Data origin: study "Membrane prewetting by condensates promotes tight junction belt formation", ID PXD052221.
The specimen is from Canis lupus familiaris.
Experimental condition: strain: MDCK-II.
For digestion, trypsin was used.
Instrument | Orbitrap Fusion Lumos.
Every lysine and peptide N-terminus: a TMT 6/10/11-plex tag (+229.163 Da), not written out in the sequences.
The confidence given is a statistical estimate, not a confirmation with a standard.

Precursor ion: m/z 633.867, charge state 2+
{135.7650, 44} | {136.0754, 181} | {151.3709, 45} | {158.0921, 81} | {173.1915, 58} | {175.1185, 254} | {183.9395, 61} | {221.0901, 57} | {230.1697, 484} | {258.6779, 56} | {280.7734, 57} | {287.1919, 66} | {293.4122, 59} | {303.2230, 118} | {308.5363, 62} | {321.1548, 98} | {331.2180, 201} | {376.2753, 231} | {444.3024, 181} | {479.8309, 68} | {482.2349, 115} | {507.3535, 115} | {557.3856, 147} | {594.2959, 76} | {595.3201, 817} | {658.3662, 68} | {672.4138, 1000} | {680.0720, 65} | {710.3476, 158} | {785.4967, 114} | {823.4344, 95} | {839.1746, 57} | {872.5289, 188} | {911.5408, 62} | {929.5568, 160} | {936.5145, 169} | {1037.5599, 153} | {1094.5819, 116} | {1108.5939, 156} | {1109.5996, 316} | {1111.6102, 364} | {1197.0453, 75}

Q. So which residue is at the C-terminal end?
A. Arginine, i.e. R.

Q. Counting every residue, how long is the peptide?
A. It contains 9 residues.

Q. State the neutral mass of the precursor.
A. In daltons, 1265.719, from (m/z − 1.00728) × 2.

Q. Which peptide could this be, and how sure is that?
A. TLLDISGYR
Probability correct: 99%

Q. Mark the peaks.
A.
672.41  b4
595.32  y5
230.17  cleaved tag
175.12  y1
331.22  b1
872.53  b6
444.30  b2
136.08  imm Y
936.51  y8
929.56  b7
710.35  y6
557.39  b3
303.22  a1
482.23  y4
785.50  b5
321.15  y2-NH3
823.43  y7
158.09  y1-NH3
911.54  b7-H2O
221.09  int. GY

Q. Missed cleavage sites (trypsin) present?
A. Missed cleavages: none.

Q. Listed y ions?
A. y1, y4, y5, y6, y7 and y8.

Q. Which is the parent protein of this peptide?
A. Protein Smaug homolog 1 (SAMD4A, A0A8I3MWY0), residues 560 to 568.

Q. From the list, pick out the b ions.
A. b1, b2, b3, b4, b5, b6 and b7.